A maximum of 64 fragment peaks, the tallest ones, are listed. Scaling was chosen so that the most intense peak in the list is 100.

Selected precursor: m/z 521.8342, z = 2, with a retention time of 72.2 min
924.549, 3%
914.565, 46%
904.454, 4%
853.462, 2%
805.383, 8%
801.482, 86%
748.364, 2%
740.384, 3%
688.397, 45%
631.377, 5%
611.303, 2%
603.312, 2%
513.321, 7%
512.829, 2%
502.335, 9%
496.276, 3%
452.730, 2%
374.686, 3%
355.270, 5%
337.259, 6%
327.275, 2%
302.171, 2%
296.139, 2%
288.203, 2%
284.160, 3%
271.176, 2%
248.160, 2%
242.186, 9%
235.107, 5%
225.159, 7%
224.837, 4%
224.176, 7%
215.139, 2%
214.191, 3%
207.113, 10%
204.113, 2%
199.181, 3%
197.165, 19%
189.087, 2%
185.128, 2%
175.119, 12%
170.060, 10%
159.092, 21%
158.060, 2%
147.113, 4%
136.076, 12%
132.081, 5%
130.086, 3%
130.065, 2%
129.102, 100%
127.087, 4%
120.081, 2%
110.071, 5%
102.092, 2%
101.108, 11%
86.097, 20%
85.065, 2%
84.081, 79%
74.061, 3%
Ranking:
1) KLLGETLLR | 99%
Theoretical neutral mass: 1041.6546 Da | Mass error: -0.8 ppm | Share of listed intensity explained: 58% | Backbone bonds with an ion: 7 of 8 | Neutral mass: 1041.654 Da | Residues whose order the peaks leave open: T6-L7
Fragment assignments:
801.48	y7+
84.08	K-NH3 immonium
914.57	y8+
688.40	y6+
86.10	L/I immonium
175.12	y1+
101.11	a1+
242.19	b2+
502.34	y4+
224.18	b2-H2O+
513.32	prec-NH3++
225.16	b2-NH3+
337.26	b3-H2O+
631.38	y5+
355.27	b3+
214.19	a2+
74.06	T immonium
512.83	prec-H2O++
327.28	a3+
215.14	internal-TL
288.20	y2+

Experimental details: The proteins were cleaved with trypsin. MS/MS on Q Exactive HF, fragmentation by HCD.